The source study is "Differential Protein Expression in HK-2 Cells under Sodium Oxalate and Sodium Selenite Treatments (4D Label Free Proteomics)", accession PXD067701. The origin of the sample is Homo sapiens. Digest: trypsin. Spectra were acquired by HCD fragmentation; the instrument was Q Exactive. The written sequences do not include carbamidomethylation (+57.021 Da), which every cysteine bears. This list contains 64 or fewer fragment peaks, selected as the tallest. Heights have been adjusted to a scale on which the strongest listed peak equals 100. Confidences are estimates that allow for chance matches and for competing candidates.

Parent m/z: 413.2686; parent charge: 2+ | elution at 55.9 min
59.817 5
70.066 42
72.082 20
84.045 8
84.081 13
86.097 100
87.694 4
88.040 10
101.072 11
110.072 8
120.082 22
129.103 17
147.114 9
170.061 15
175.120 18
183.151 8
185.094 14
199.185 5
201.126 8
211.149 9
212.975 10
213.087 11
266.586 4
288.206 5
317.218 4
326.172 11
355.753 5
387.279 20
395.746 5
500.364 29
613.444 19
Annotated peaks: 70.066: Imm-P | 72.082: Imm-V | 86.097: Imm-L/I | 88.040: a1 | 175.120: y1 | 185.094: a2 | 213.087: b2 | 288.206: y2 | 326.172: b3 | 355.753: y6^2+ | 387.279: y3 | 500.364: y4 | 613.444: y5
Peptide call: DPLIVLR 0.99
Formula: C38H68N10O10
Calculated monoisotopic mass: 824.5120 Da
Mass error: +12.9 ppm
Share of listed intensity explained: 65%
Bond coverage: 6 of 6
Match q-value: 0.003
From protein: Integrator complex subunit 2 (INTS2, Q9H0H0)
Measured neutral mass: 824.523 Da
Order not fixed by the main ion series: none